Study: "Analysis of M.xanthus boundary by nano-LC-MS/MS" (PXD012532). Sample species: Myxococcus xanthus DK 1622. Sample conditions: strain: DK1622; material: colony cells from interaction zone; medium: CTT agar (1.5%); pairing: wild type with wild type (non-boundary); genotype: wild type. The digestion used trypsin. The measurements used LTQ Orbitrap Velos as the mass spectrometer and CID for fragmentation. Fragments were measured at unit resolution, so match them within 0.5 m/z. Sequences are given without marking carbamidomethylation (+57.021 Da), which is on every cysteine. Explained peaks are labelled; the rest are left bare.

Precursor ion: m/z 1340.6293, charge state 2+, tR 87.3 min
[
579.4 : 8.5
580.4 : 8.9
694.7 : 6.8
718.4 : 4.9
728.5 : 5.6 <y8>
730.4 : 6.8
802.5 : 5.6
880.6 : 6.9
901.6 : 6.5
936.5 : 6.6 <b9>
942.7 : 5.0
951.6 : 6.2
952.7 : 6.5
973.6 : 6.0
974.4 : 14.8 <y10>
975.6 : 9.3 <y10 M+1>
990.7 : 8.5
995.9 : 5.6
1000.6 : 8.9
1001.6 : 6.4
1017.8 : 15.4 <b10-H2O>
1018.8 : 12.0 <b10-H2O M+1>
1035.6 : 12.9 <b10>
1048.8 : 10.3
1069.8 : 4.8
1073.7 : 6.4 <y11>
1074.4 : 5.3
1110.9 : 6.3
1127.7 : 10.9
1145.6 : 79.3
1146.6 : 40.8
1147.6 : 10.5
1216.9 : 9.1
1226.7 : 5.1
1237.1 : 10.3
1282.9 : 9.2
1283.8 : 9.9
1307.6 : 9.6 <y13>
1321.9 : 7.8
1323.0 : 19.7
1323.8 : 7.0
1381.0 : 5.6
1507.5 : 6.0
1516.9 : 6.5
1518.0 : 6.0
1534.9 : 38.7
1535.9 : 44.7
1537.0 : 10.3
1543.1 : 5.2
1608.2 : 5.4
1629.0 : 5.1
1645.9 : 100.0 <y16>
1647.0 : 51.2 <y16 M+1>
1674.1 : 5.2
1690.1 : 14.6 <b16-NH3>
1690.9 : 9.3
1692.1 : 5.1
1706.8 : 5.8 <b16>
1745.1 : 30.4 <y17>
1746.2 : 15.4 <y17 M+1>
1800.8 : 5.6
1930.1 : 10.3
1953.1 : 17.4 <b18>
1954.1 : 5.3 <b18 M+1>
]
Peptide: TANQYGMAVVPQIAYVDMPGSGPDAK [0.60]
Neutral mass: 2679.244 Da